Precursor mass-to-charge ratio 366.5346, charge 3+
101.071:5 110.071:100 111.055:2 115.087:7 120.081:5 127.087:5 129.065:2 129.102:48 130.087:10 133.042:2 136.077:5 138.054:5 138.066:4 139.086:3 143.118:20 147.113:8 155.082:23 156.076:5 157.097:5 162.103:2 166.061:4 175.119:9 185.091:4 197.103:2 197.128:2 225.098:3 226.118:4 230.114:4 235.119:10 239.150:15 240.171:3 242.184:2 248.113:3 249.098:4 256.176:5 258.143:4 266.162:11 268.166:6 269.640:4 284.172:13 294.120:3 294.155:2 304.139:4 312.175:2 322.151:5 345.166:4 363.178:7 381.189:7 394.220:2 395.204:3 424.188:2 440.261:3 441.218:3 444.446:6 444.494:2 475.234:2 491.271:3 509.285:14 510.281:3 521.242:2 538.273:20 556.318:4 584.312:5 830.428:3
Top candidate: PGLPSHPQHK (very strong)
Modified residues: none; Elemental formula: C49H76N16O13; Calculated mass: 1096.5778 Da; Precursor mass error: +3.8 ppm; Bonds covered: 5 of 9; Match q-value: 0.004; Measured neutral mass: 1096.582 Da; Order not fixed by the main ion series: P1-G2, P4-H6, P7-Q8
Assignments:
110.071	immonium H
129.102	y1-H2O
155.082	b2
509.285	y4
284.172	y2
266.162	y2-H2O
130.087	y1-NH3
147.113	y1
363.178	HPQ internal
268.166	b3
127.087	a2
322.151	PSH internal
101.071	immonium Q
304.139	PSH-H2O internal
395.204	y3-NH3
491.271	y4-H2O
240.171	a3
830.428	y7
394.220	y3-H2O

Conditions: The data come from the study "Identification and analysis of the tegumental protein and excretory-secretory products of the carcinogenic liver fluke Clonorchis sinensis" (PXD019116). Species in the dataset: Rattus norvegicus and Clonorchis sinensis. Proteome characterisation of adult Clonorchis sinensis liver flukes, a carcinogenic parasite, to find excretory-secretory products, tegument proteins and outer surface proteins. Three fractions were each analysed once: 6-h culture supernatant, sequentially extracted tegument, and surface-biotinylated proteins purified by streptavidin. Sample details: time: adult stage. Proteins were cut into peptides with trypsin. The measurements were made on LTQ Orbitrap Elite.